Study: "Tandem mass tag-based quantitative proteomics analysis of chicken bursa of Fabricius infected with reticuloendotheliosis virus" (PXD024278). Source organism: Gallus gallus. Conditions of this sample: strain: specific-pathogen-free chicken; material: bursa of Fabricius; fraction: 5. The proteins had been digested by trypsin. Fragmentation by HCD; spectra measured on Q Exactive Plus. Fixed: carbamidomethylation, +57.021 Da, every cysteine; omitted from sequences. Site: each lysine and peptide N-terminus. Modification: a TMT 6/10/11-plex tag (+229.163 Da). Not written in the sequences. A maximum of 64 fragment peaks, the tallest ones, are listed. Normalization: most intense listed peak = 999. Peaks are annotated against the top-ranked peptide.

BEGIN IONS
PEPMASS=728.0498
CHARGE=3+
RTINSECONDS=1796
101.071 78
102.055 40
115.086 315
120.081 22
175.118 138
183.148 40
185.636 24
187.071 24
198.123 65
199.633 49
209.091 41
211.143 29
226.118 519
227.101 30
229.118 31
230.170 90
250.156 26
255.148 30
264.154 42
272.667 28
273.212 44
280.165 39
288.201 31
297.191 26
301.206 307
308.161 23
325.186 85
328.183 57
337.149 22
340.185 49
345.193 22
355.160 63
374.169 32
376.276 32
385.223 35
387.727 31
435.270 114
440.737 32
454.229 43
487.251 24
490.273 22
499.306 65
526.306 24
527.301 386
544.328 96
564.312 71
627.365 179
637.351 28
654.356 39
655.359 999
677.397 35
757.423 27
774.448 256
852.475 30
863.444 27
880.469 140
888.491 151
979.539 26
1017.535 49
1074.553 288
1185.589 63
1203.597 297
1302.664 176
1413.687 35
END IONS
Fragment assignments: 101.071 is imm Q, 102.055 is imm E, 120.081 is imm F, 175.118 is y1, 183.148 is PL-CO internal, 187.071 is EG internal, 198.123 is QP-CO internal, 209.091 is PE-H2O internal, 211.143 is PL internal, 226.118 is QP internal, 227.101 is PE internal, 229.118 is VE internal, 230.170 is tag ion, 273.212 is a1, 288.201 is y2, 301.206 is b1, 325.186 is PQV internal, 337.149 is PEQ-H2O internal, 340.185 is PLE internal, 355.160 is PEQ internal, 387.727 is y6^2, 435.270 is y3, 454.229 is PQVE internal, 487.251 is PLEF internal, 499.306 is a3, 527.301 is b3, 564.312 is y4, 627.365 is a4, 637.351 is b4-H2O, 655.359 is b4, 677.397 is y5, 757.423 is y6-NH3, 774.448 is y6, 852.475 is a6, 863.444 is b6-NH3, 880.469 is b6, 888.491 is y7, 979.539 is b7, 1017.535 is y8, 1074.553 is y9, 1185.589 is y10-H2O, 1203.597 is y10, 1302.664 is y11, 1413.687 is y12-NH3
Leading candidate: APEQPQVEGENPLEFLR
Confidence: 99%
Formula: C94[13C]4H153N24[15N]O31 | Calculated mass: 2181.1269 Da | Share of listed intensity explained: 84% | Bonds covered: 14 of 16 | Protein: UV excision repair protein RAD23 (RAD23A, A0A8V0XK64) | Measured neutral mass: 2181.128 Da